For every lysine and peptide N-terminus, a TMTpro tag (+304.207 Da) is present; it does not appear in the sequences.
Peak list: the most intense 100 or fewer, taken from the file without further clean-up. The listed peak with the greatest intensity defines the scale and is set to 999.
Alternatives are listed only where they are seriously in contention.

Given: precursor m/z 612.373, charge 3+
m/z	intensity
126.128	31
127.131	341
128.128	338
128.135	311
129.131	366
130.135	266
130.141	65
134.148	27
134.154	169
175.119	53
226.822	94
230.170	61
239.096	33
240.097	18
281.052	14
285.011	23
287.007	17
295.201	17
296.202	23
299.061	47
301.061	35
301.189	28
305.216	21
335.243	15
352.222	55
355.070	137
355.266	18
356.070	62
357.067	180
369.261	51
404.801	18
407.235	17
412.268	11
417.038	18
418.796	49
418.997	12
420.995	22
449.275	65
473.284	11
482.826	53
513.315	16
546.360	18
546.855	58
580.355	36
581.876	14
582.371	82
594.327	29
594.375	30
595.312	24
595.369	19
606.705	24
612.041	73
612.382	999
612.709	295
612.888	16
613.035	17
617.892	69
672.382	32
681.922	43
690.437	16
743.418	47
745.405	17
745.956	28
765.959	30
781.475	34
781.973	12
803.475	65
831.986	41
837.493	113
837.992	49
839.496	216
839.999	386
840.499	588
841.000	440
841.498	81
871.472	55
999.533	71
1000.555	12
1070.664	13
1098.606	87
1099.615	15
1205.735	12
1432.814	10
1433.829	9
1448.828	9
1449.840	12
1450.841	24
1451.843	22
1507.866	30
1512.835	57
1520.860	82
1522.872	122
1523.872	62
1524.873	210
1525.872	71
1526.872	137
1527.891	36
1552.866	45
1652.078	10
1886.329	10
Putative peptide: KVQQAAQQAVR
How sure: confident, 99%
Elemental formula: C67[13C]14H141N21[15N]4O22 | Calculated mass: 1834.1034 Da | Intensity explained: 33% | Cleavages seen: 10 of 10 | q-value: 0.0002 | Residues whose order the peaks leave open: none
Peak labels: 126.128 reporter; 127.131 reporter; 128.128 reporter; 128.135 reporter; 129.131 reporter; 130.135 reporter; 130.141 reporter; 134.148 reporter; 134.154 reporter; 175.119 y1; 305.216 whole tag; 369.261 b1 2+; 418.796 b2 2+; 473.284 y4; 482.826 b3 2+; 546.855 b4 2+; 582.371 b5 2+; 606.705 precursor-NH3 3+; 617.892 b6 2+; 672.382 y6; 681.922 b7 2+; 743.418 y7; 745.956 b8 2+; 781.475 b9 2+; 781.973 b9 2+ isotope; 871.472 y8; 999.533 y9; 1098.606 y10; 1099.615 y10 isotope

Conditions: The enzyme used for digestion was trypsin. Analysis was carried out on Orbitrap Fusion Lumos.